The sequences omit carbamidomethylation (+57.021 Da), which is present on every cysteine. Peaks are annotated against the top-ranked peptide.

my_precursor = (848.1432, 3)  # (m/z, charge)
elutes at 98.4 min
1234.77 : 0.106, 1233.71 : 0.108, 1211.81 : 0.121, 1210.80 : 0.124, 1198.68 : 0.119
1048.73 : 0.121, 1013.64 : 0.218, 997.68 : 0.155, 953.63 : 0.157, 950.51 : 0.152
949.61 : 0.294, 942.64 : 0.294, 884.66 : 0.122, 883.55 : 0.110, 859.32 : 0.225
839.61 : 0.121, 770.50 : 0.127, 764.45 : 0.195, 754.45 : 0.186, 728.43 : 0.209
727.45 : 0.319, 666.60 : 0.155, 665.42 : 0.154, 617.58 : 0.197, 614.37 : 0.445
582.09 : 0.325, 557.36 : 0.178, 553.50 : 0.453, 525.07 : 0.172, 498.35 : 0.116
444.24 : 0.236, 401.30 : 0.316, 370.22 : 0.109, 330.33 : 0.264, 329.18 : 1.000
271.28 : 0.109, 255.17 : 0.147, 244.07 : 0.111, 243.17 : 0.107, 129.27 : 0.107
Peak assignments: 329.18: y3 +PGR, 444.24: y4 +D, 557.36: y5 +I, 614.37: y6 +G, 727.45: y7 +L, 883.55: y9 +GV, 997.68: y10 +N, 1210.80: y13 +GGV, 665.42: b8, 949.61: b12, 1048.73: b13 +V, 525.07: b13++, 553.50: b14++ +G, 582.09: b15++ +G, 1233.71: b16 +A, 617.58: b16++, 859.32: b22++, 764.45: b9 or b20-H2O++, 950.51: b12 iso1, 1234.77: b16 iso1
Top candidate: VAGPIGGIVGGAVGGAVGGVNGVLGIDPGR
Certainty: fairly high, 90%
Alternatives: none close
Molecular formula: C111H188N34O34; Theoretical neutral mass: 2541.4027 Da; Error: +2.0 ppm; Explained intensity: 61%; Cleavages seen: 15 of 29; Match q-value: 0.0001; Neutral mass: 2541.408 Da; Residues whose order the peaks leave open: V1-I8, V9-A12, G18-V20, P28-R30

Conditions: Derived from Methylorubrum extorquens PA1. Cleaved with trypsin. Instrument: Orbitrap Fusion; fragmentation: HCD. Low-resolution MS/MS; allow 0.5 m/z on fragment masses.